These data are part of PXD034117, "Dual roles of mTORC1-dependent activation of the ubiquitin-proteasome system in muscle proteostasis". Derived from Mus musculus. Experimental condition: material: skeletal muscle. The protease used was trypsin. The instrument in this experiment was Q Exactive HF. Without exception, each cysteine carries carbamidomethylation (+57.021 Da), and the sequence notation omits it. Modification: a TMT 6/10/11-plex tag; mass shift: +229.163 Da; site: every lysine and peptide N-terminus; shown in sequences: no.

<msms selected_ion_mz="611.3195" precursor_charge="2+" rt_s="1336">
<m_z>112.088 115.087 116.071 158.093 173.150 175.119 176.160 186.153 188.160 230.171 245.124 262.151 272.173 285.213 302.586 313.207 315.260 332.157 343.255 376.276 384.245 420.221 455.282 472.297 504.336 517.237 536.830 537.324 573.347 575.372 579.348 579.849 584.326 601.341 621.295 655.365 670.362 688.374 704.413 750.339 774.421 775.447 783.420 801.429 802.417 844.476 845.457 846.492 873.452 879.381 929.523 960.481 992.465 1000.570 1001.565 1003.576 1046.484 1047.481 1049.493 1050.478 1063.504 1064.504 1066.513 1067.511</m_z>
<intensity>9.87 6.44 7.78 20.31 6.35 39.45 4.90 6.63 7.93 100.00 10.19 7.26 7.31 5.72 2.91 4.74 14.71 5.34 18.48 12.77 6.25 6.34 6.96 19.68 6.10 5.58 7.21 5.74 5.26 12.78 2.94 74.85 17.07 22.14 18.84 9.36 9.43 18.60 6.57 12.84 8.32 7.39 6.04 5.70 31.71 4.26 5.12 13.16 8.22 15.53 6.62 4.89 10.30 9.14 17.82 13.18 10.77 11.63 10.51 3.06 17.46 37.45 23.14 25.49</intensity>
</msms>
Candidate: LEESNASSR - 0.99
Elemental formula: C46[13C]4H85N14[15N]O20
Mass error: +3.7 ppm
Share of listed intensity explained: 47%
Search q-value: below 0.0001
Protein's organism: Mus musculus
Fragment annotation:
230.17 tag ion
175.12 y1
802.42 b5
601.34 b3
158.09 y1-17
472.30 b2
621.30 y6
688.37 b4
343.26 b1
879.38 y8
315.26 a1
750.34 y7
245.12 y2-17
112.09 imm. R-17
670.36 b4-18
774.42 a5
873.45 b6
262.15 y2
420.22 y4
517.24 y5-17
332.16 y3-17
573.35 a3
845.46 a6
960.48 b7
Probable co-eluting peptide: M(ox)AAEAQK, 2+, precursor 611.85. Ions: y1 376.28, y2 504.34, y3 575.37, y4 704.41, y5 775.45, y6 846.49